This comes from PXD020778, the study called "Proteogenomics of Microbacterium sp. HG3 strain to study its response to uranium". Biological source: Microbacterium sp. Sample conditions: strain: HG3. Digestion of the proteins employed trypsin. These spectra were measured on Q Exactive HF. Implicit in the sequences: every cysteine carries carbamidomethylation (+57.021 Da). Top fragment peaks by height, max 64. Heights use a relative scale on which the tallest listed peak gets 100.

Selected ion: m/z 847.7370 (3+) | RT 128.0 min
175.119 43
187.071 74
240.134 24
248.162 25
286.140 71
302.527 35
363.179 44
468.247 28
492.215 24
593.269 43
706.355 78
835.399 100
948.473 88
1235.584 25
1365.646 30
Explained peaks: {"y1": 175.119, "y3": 363.179, "y4": 492.215, "y5": 593.269, "y6": 706.355, "y7": 835.399, "y8": 948.473, "y11": 1235.584, "b2": 187.071, "b3": 286.140, "y12-NH3": 1365.646, "b5-H2O": 468.247}
Peptide call: EGVVTVEESQTFGTELELTEGMR - 90%
Elemental formula: C107H173N27O42S
Precursor error: -2.4 ppm
Matched intensity: 89%
Cleavages seen: 10 of 22